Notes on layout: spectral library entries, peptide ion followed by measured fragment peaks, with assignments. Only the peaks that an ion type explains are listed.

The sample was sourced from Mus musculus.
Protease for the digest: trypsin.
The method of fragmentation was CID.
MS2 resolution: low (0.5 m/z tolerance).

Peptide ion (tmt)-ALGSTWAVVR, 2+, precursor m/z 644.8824
988.51|100 "y9"
875.23|94 "y8"
916.29|89 "b7"
635.75|80 "precursor-H2O(2+)"
1015.43|78 "b8"
1114.35|66 "b9"
414.16|63 "b2"
301.20|48 "b1"
659.09|39 "b5"
558.12|37 "b4"
471.22|22 "b3"
273.24|18 "a1"
731.06|16 "y6"
818.27|16 "y7"
257.16|14 "y2-NH3"
845.28|14 "b6"
386.20|12 "a2"
Confidence in the match: 99%

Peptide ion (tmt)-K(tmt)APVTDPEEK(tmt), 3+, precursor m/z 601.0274
535.80|100 "b6(2+)"
731.30|45 "y4"
376.22|5 "y1"
427.81|5 "b4(2+)"
366.09|4 "y4(2+)"
505.21|3 "y2"
648.82|3 "b8(2+)"
478.30|3 "b5(2+)"
Confidence in the match: 99%

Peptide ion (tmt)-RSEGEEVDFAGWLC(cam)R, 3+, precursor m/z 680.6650
566.36|100 "b8(2+)"
909.25|31 "y7"
639.91|26 "b9(2+)"
691.21|24 "y5 or y11(2+)"
459.36|23 "b6(2+)"
762.22|17 "y6"
674.86|14 "precursor-H2O(3+)"
703.87|11 "b11(2+)"
508.86|10 "b7(2+)"
1024.27|10 "y8"
796.91|9 "b12(2+)"
910.41|9 "y7 13C"
394.91|9 "b5(2+)"
853.47|8 "b13(2+)"
634.22|5 "y4"
933.47|5 "b14(2+)"
448.25|5 "y3"
1123.37|4 "y9"
917.43|4 "b6"
659.35|4 "b4"
900.40|4 "b6-NH3"
301.77|3 "b3(2+)"
763.23|3 "y6 13C"
1131.27|3 "b8"
1025.28|3 "y8 13C"
Confidence in the match: 99%

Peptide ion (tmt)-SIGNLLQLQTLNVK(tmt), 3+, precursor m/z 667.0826
812.69|100 "b13(2+)"
697.10|49 "b11-H2O(2+)"
376.23|41 "y1"
649.52|33 "b10(2+)"
661.17|26 "precursor-H2O(3+)"
589.25|19 "y3"
640.55|18 "b10-H2O(2+)"
535.06|11 "b8(2+)"
475.27|8 "y2"
702.27|7 "y4"
763.08|6 "b12(2+)"
377.22|5 "y1 13C"
572.28|4 "y3-NH3"
955.33|4 "b7"
703.35|3 "y4 13C"
827.34|3 "b6"
523.01|3 "y7(2+)"
476.33|3 "y2 13C"
598.73|2 "b9(2+)"
685.22|2 "y4-NH3"
956.39|2 "b7 13C"
573.27|2 "y3-NH3 13C"
828.42|1 "b6 13C"
Confidence in the match: 99%